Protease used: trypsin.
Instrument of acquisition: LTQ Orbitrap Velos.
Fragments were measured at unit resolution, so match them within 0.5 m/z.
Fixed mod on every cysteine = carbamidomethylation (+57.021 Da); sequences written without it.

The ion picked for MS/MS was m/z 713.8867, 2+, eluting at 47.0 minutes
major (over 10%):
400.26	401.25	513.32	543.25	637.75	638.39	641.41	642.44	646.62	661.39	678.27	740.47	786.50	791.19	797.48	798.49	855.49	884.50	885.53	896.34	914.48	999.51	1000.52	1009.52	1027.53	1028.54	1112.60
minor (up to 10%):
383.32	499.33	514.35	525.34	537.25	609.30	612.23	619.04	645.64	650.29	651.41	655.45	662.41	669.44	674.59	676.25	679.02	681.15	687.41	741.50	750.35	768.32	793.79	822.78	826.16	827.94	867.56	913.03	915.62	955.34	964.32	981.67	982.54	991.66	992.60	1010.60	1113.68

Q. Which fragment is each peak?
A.
400.26: y(3)
401.25: y(3) 13C
513.32: y(4)
514.35: y(4) 13C
525.34: b(6)-H2O
543.25: b(6)
612.23: b(7)-H2O
641.41: y(5)
642.44: y(5) 13C
669.44: b(8)-H2O
687.41: b(8)
740.47: y(6)
741.50: y(6) 13C
768.32: b(9)-H2O
786.50: b(9)
797.48: y(7)
798.49: y(7) 13C
867.56: y(8)-NH3
884.50: y(8)
885.53: y(8) 13C
914.48: b(10)
915.62: b(10) 13C
982.54: y(9)-NH3
999.51: y(9)
1000.52: y(9) 13C
1009.52: b(11)-H2O
1010.60: b(11)-H2O 13C
1027.53: b(11)
1028.54: b(11) 13C
1112.60: y(10)
1113.68: y(10) 13C

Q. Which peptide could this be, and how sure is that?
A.
- LGGSIDSGVQLPQR - firm

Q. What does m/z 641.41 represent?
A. m/z 641.41 is due to y(5), that is, the last 5 residues (QLPQR), charge 1+.